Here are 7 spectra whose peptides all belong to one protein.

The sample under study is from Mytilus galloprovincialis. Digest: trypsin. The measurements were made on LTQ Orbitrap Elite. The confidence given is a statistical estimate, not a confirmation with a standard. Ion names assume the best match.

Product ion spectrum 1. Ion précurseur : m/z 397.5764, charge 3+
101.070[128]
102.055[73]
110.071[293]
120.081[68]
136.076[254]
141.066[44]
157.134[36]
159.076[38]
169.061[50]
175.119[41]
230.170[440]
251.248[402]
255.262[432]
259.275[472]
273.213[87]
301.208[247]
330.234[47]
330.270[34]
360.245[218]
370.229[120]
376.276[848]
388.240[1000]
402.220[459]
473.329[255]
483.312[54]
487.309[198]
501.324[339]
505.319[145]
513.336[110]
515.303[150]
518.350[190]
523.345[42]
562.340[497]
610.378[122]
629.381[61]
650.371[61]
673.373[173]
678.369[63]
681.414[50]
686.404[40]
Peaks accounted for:
  101.070 imm(Q)
  102.055 imm(E)
  230.170 intact tag
  273.213 a1
  301.208 b1
  360.245 a2
  370.229 b2-H2O
  376.276 y1
  388.240 b2
  473.329 a3
  483.312 b3-H2O
  487.309 y2-H2O
  501.324 b3
  505.319 y2
  562.340 y3
  629.381 b4
  673.373 y4-NH3
  686.404 b5
Peptide: (+229.16)-ASLQGEK(+229.16)
Reliability: confident
Other possibilities: none close

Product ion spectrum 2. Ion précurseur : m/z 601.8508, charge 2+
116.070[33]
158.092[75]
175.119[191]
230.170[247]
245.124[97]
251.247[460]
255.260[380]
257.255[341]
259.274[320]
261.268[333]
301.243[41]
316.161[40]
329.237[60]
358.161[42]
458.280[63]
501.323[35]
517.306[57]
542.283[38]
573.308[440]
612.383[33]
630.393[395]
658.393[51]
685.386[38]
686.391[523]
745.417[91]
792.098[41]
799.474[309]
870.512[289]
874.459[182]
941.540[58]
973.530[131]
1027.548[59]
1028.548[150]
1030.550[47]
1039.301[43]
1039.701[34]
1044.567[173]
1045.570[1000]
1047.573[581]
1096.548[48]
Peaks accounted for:
  158.092 y1-NH3
  175.119 y1
  230.170 intact tag
  245.124 y2-NH3
  301.243 a1
  316.161 y3-NH3
  329.237 b1
  358.161 int(EDL)
  458.280 b2
  517.306 y5
  573.308 b3
  612.383 y6-H2O
  630.393 y6
  658.393 a4
  686.391 b4
  745.417 y7
  799.474 b5
  870.512 b6
  874.459 y8
  941.540 b7
Peptide: (+229.16)-VEDLLAASR
Reliability: confident
Other possibilities: none close

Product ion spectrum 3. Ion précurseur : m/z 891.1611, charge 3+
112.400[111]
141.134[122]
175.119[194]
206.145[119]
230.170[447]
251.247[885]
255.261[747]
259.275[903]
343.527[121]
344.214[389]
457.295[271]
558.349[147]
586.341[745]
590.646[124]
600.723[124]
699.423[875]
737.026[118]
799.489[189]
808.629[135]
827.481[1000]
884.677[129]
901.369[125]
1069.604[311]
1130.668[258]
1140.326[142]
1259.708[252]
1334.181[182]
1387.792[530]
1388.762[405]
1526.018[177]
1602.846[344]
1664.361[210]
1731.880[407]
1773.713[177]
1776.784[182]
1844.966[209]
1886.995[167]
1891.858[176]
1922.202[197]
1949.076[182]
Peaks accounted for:
  175.119 y1
  230.170 intact tag
  344.214 b1
  457.295 b2
  558.349 a3
  586.341 b3
  699.423 b4
  799.489 a5
  827.481 b5
  1069.604 b7
  1130.668 y7
  1259.708 y8
  1387.792 y10
  1602.846 y12
  1731.880 y13
  1844.966 y14
Peptide: (+229.16)-NLEIQLENTGAENEELK(+229.16)LR
Reliability: confident
Other possibilities: none close

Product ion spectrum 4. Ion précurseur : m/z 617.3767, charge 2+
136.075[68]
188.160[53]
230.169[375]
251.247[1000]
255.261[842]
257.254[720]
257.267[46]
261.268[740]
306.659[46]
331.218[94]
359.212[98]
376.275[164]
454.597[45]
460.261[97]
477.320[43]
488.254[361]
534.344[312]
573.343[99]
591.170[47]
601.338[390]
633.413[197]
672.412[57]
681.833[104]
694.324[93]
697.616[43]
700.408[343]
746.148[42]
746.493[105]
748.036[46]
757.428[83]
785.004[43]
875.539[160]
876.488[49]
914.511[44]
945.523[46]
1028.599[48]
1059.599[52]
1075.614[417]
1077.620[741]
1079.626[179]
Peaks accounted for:
  230.169 intact tag
  331.218 a1
  359.212 b1
  376.275 y1
  460.261 a2
  477.320 y2
  488.254 b2
  534.344 y3
  573.343 a3
  601.338 b3
  633.413 y4
  672.412 a4
  700.408 b4
  746.493 y5
  757.428 b5
  875.539 y6
Peptide: (+229.16)-EELVGTK(+229.16)
Reliability: confident
Other possibilities: none close

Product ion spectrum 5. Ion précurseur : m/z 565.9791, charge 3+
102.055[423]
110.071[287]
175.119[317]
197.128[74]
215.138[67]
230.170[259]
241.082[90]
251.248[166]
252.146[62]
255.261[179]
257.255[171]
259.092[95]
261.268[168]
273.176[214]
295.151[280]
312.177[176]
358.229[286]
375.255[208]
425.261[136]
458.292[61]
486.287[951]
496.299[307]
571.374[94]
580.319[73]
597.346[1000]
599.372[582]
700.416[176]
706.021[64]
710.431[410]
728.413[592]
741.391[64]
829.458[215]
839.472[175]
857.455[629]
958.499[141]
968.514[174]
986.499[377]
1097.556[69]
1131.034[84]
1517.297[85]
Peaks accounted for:
  102.055 imm(E)
  110.071 imm(H)
  175.119 y1
  197.128 int(IT-H2O)
  215.138 int(IT)
  230.170 intact tag
  241.082 int(EE-H2O)
  259.092 int(EE)
  295.151 y2-NH3
  312.177 y2
  358.229 b1
  425.261 y3
  458.292 a2
  486.287 b2
  496.299 y4
  571.374 a3
  580.319 y5-NH3
  597.346 y5
  599.372 b3
  700.416 a4
  710.431 y6
  728.413 b4
  829.458 a5
  839.472 y7
  857.455 b5
  958.499 a6
  968.514 y8
  986.499 b6
  1097.556 y9
Peptide: (+229.16)-QQLEEEITAIHR
Reliability: confident
Other possibilities: none close

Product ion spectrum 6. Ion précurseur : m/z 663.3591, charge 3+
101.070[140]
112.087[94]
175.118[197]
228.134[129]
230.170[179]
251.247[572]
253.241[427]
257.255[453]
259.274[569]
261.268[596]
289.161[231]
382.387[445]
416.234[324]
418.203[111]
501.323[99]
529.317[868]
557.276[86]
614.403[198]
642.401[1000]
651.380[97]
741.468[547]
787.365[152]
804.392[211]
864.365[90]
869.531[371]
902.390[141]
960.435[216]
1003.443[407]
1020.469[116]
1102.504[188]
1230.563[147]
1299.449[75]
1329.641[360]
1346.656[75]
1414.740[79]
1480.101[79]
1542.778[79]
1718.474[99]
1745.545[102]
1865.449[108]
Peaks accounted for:
  101.070 imm(Q)
  112.087 imm(R-NH3)
  175.118 y1
  228.134 int(VQ)
  230.170 intact tag
  289.161 y2
  416.234 b2
  418.203 y3
  501.323 a3
  529.317 b3
  557.276 y4-NH3
  614.403 a4
  642.401 b4
  741.468 b5
  787.365 y6-NH3
  804.392 y6
  869.531 b6
  902.390 y7-NH3
  1003.443 y8-NH3
  1020.469 y8
  1102.504 y9-NH3
  1230.563 y10-NH3
  1329.641 y11-NH3
  1346.656 y11
Peptide: (+229.16)-GELIVQVTDTERENR
Reliability: confident
Other possibilities: none close

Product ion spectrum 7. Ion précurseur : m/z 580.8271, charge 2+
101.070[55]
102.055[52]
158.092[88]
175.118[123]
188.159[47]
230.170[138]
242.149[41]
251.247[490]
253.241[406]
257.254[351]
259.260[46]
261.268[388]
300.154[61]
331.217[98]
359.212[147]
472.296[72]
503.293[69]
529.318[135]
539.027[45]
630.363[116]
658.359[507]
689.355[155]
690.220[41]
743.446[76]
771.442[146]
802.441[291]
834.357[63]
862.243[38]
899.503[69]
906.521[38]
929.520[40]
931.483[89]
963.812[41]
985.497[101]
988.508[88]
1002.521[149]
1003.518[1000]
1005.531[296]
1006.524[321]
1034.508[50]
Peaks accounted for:
  101.070 imm(Q)
  102.055 imm(E)
  158.092 y1-NH3
  175.118 y1
  230.170 intact tag
  300.154 int(IGE)
  331.217 a1
  359.212 b1
  472.296 b2
  503.293 y4
  529.318 b3
  630.363 a4
  658.359 b4
  689.355 y6
  743.446 a5
  771.442 b5
  802.441 y7
  899.503 b6
Peptide: (+229.16)-EIGELQSR
Reliability: confident
Other possibilities: none close

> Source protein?
Rootletin (MGAL_10B030738, A0A8B6DTX0).